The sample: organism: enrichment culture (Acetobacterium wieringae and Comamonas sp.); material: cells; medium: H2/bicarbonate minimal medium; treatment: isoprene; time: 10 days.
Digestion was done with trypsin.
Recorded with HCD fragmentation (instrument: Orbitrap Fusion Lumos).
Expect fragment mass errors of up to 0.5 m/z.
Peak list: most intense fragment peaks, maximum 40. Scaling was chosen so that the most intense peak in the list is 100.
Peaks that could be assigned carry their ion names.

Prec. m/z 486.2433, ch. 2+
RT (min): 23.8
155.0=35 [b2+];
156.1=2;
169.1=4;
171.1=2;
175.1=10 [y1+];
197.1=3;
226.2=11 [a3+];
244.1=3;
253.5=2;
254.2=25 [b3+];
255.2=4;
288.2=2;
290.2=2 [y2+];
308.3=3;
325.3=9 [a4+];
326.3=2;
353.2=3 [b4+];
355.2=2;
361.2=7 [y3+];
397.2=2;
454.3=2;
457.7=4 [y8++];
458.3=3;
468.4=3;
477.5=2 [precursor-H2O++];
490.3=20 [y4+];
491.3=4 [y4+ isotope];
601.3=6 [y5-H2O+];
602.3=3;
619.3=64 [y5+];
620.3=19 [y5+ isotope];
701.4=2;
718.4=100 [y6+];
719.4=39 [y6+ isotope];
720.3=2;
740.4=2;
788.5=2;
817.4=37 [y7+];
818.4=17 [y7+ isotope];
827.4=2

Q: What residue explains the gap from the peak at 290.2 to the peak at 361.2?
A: The gap is 71.0, which matches alanine (A), residue mass 71.0.

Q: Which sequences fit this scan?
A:
1. GPVVEEADR [0.99]

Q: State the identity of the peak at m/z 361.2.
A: m/z 361.2 corresponds to y3+, i.e. the last 3 residues (ADR), charge 1+.

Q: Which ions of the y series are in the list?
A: y1, y2, y3, y4, y5, y6, y7 and y8.